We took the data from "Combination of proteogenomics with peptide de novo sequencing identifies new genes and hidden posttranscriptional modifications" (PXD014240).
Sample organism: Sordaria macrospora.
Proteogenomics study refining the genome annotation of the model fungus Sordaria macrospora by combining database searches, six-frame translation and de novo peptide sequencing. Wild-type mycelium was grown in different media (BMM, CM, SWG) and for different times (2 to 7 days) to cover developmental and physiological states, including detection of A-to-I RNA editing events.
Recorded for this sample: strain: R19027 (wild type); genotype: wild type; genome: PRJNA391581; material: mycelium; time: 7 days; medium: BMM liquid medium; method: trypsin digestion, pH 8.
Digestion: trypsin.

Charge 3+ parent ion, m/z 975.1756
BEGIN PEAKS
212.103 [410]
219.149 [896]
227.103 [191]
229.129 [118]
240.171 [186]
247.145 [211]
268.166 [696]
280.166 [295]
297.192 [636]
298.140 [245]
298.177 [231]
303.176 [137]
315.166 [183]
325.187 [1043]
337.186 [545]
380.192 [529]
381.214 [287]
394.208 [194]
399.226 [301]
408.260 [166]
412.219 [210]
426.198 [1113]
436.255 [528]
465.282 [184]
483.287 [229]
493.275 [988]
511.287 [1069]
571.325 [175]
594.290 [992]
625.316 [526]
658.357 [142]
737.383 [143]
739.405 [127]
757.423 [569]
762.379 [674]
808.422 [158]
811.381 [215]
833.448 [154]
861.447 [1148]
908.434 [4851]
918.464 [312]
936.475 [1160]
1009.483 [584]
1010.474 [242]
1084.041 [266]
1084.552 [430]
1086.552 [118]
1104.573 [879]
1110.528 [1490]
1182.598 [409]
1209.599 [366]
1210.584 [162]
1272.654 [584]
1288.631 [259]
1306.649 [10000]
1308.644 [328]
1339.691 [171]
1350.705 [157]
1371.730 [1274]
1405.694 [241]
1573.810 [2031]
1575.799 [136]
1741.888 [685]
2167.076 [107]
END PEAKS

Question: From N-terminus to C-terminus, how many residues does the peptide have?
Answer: The peptide has 30 residues.

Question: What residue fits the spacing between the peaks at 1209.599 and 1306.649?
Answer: Spacing 97.050 -> proline (P), residue mass 97.053.

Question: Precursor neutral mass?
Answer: Mass (neutral) 2922.505 Da, computed as (m/z − 1.00728) × 3.

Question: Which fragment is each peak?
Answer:
303.176 y2
625.316 y6
811.381 y8
908.434 y9
1009.483 y10
1110.528 y11
1209.599 y12
1306.649 y13
1573.810 y16
1741.888 y18
2167.076 y22
1084.041 y22 2+
247.145 b2
571.325 b6
658.357 b7
757.423 b8
1182.598 b12
1350.705 b14
1288.631 y13-H2O
739.405 b8-H2O
219.149 a2
212.103 int PGG
227.103 int PE
268.166 int PAV
280.166 int PVT-H2O
298.140 int PEA
298.177 int PVT
315.166 int GGIS
325.187 int PGGI
337.186 int PAPA
394.208 int QPAP
399.226 int PVTT
412.219 int PGGIS
426.198 int PEAQ
436.255 int PAPAV
511.287 int PGGISV
594.290 int PEAQPA
1084.552 y22 2+ M+1

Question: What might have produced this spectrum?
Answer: FVPGGISVPEAQPAPAVPVTTPGEGGAHQR
Assignment confidence: 99%

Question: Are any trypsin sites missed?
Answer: There are none.

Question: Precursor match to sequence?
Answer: The calculated value is m/z 975.1735, and the resulting error is +2.1 ppm.

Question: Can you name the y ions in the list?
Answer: y2, y6, y8, y9, y10, y11, y12, y13, y16, y18 and y22.